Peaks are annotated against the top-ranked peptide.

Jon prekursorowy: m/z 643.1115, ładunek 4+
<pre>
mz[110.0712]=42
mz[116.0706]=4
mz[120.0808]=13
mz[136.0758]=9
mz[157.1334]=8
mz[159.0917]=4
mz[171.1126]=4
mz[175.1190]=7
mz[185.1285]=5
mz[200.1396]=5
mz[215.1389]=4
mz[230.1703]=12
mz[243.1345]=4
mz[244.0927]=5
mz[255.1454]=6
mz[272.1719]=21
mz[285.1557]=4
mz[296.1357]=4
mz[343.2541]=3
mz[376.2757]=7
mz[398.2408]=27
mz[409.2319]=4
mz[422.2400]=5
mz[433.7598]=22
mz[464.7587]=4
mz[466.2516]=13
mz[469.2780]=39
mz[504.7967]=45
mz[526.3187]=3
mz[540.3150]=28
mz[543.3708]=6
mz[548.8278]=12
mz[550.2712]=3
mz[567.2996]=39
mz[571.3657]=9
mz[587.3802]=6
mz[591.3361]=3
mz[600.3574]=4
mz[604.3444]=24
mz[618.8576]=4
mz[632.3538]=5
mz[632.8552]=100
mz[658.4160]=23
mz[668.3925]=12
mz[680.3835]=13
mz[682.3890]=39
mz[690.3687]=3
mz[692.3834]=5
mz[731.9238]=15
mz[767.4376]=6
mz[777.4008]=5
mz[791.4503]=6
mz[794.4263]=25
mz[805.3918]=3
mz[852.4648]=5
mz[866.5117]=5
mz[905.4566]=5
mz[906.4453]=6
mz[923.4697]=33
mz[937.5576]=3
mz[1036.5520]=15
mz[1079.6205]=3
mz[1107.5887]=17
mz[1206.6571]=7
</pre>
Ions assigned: 175.1190 -> y1 +R | 272.1719 -> y2 +P | 409.2319 -> y3 +H | 466.2516 -> y4 +G | 567.2996 -> y5 +T | 680.3835 -> y6 +I | 794.4263 -> y7 +N | 923.4697 -> y8 +E | 1036.5520 -> y9 +I | 1107.5887 -> y10 +A | 1206.6571 -> y11 +V | 852.4648 -> y17++ | 343.2541 -> b1 +[TMT6plex]-L | 587.3802 -> b3 +ML | 658.4160 -> b4 +A | 398.2408 -> b5++ +H | 866.5117 -> b6 +A | 433.7598 -> b6++ | 937.5576 -> b7 +A | 469.2780 -> b7++ | 504.7967 -> b8++ +A | 1079.6205 -> b9 +A | 540.3150 -> b9++ | 604.3444 -> b10++ +Q | 632.8552 -> b11++ +G | 682.3890 -> b12++ +V | 731.9238 -> b13++ +V | 767.4376 -> b14++ +A | 255.1454 -> y2-NH3 | 550.2712 -> y5-NH3 | 777.4008 -> y7-NH3 | 905.4566 -> y8-H2O | 906.4453 -> y8-NH3 | 157.1334 -> int(LA-CO) | 171.1126 -> int(VA) | 185.1285 -> int(LA) | 215.1389 -> int(IT) | 243.1345 -> int(IE) | 244.0927 -> int(EN) | 285.1557 -> int(QGV) | 296.1357 -> int(TGH) | 110.0712 -> imm(H) | 230.1703 -> tag ion
Best hit: [TMT6plex]-LMLAHAAAAQGVVAIENITGHPR
Probability: 0.99
Calculated mass: 2568.4162 Da | Precursor mass error: +0.3 ppm | Share of listed intensity explained: 85% | Backbone bonds with an ion: 21 of 22 | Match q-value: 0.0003

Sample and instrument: The sample was sourced from Synechococcus elongatus PCC 7942 = FACHB-805. Sample conditions: strain: PCC 7942; time: dawn; extract: insoluble pellet fraction. Digestion: trypsin. Tandem mass spectra were obtained on Orbitrap Fusion Lumos by means of HCD fragmentation.